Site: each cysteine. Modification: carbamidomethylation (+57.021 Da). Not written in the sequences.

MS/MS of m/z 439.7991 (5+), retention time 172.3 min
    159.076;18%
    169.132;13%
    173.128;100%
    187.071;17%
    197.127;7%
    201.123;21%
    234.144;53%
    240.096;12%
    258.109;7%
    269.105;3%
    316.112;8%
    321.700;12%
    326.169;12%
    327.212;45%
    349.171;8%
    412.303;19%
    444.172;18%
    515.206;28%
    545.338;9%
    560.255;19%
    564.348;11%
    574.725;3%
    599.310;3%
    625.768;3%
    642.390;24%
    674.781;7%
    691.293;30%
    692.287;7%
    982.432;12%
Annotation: y2 +SK = 234.144, y3 +D = 349.171, y5 +HI = 599.310, y8 +HMD = 982.432, y9^2 +H = 560.255, y10^2 +M = 625.768, y11^2 +M = 691.293, b2 +DA = 187.071, b3 +E = 316.112, b4 +Q = 444.172, b5 +A = 515.206, a2 = 159.076, internal SL-CO = 173.128, internal SL = 201.123, internal EQ-H2O = 240.096, internal EQ = 258.109, internal MH = 269.105
Likeliest peptide: DAEQAVSLMMHHMDHIDSK
Confidence in the match: almost certain
Modified residues: none; Calculated monoisotopic mass: 2193.9605 Da; Precursor error: -0.6 ppm; Explained intensity: 68%; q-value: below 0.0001; From protein: Transcriptional regulator, GntR family (PP_4283, Q88F16); Residues: 204-222; Measured neutral mass: 2193.959 Da; Order not shown by the fragments: D1-A2, V6-L8, H12-D14, H15-I16, S18-K19

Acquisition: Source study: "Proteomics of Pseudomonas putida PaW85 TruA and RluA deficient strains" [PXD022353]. Species sampled: Pseudomonas putida KT2440. Sample conditions: strain: PaW85 (KT2440 isogenic); material: whole cells; genotype: rluA deletion; medium: M9 glucose + casamino acids; time: mid-log phase. Proteolysis was carried out with trypsin. Mass spectrometer: LTQ Orbitrap XL.